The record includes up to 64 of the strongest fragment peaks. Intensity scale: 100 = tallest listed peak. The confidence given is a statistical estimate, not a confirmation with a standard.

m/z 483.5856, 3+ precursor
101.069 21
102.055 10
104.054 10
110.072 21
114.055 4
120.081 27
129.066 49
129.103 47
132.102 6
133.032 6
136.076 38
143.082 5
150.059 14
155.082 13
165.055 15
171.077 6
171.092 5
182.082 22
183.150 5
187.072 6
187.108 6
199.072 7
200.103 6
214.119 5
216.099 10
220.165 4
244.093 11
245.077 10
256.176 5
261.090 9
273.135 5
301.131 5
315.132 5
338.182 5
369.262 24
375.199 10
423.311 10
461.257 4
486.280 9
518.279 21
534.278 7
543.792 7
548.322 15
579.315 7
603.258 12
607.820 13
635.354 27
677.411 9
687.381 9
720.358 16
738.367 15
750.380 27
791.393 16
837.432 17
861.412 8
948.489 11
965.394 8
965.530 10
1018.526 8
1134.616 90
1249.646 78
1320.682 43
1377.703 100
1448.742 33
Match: AGADVNLAWGRRY, probability 99%
Modified residues: none; Monoisotopic mass: 1447.7320 Da; Precursor error: +2.0 ppm; Matched intensity: 54%; Taxon: Homo sapiens; Residues whose order the peaks leave open: L7-R11
Labelled peaks: {"182.082": "y(1)", "338.182": "y(2)", "461.257": "y(7)++", "518.279": "y(8)++", "1134.616": "y(9)", "1249.646": "y(10)", "1320.682": "y(11)", "1377.703": "y(12)", "129.066": "b(2)", "200.103": "b(3)", "315.132": "b(4)", "534.278": "y(4)-NH3", "720.358": "y(5)-NH3", "791.393": "y(6)-NH3", "1018.526": "y(8)-NH3", "101.069": "a(2)", "1448.742": "p", "187.072": "AD internal", "214.119": "VN internal", "244.093": "GAD internal", "136.076": "imm. Y"}

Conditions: The sample was sourced from Homo sapiens. The sample: extract: MHC class I immunoprecipitated peptides. Sample preparation did not include digestion with a protease. The mass spectrometer was orbitrap.